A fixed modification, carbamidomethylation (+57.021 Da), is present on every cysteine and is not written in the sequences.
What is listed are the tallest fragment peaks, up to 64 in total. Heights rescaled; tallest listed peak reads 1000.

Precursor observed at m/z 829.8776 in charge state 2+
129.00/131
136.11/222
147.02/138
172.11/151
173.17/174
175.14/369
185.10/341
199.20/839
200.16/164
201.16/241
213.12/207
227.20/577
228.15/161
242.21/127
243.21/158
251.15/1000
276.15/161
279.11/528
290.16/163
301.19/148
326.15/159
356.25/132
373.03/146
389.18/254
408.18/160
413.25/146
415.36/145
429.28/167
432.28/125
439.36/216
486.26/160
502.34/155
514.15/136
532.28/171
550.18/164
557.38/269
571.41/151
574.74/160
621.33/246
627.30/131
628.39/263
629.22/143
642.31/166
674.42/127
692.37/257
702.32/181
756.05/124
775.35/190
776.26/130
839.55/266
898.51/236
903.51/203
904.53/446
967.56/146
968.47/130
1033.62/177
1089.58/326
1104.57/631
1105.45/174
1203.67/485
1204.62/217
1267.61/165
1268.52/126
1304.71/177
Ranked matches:
  DYINGEQFAALM(+15.99)DR (confident)
PTMs: oxidation on M12 | Mass error: +0.0 ppm | Source protein: Sulfurtransferase (MSMEG_1809, A0QTE3) | Location: 71-84 | Species: Mycolicibacterium smegmatis | Measured neutral mass: 1657.741 Da | Residues whose order the peaks leave open: D1-Y2, N4-E6, F8-A9, L11-M12
Identified fragments:
129.00/131 [n/a]
136.11/222 [imm(Y)]
147.02/138 [n/a]
172.11/151 [n/a]
173.17/174 [n/a]
175.14/369 [y1]
185.10/341 [n/a]
199.20/839 [n/a]
200.16/164 [n/a]
201.16/241 [n/a]
213.12/207 [n/a]
227.20/577 [n/a]
228.15/161 [n/a]
242.21/127 [n/a]
243.21/158 [n/a]
251.15/1000 [a2]
276.15/161 [n/a]
279.11/528 [b2]
290.16/163 [y2]
301.19/148 [n/a]
326.15/159 [n/a]
356.25/132 [n/a]
373.03/146 [n/a]
389.18/254 [n/a]
408.18/160 [n/a]
413.25/146 [n/a]
415.36/145 [n/a]
429.28/167 [n/a]
432.28/125 [n/a]
439.36/216 [n/a]
486.26/160 [n/a]
502.34/155 [n/a]
514.15/136 [n/a]
532.28/171 [y4-H2O]
550.18/164 [y4]
557.38/269 [n/a]
571.41/151 [n/a]
574.74/160 [n/a]
621.33/246 [y5]
627.30/131 [n/a]
628.39/263 [n/a]
629.22/143 [n/a]
642.31/166 [n/a]
674.42/127 [y6-H2O or b6-H2O]
692.37/257 [y6 or b6]
702.32/181 [n/a]
756.05/124 [n/a]
775.35/190 [n/a]
776.26/130 [n/a]
839.55/266 [y7]
898.51/236 [n/a]
903.51/203 [n/a]
904.53/446 [n/a]
967.56/146 [y8]
968.47/130 [n/a]
1033.62/177 [n/a]
1089.58/326 [n/a]
1104.57/631 [n/a]
1105.45/174 [n/a]
1203.67/485 [n/a]
1204.62/217 [n/a]
1267.61/165 [y11]
1268.52/126 [y11 isotope]
1304.71/177 [n/a]

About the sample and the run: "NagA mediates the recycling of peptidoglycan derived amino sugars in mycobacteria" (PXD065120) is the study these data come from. Origin (species): Mycolicibacterium smegmatis. Cleaved with trypsin. Data were collected on Orbitrap Fusion. Expect fragment mass errors of up to 0.5 m/z.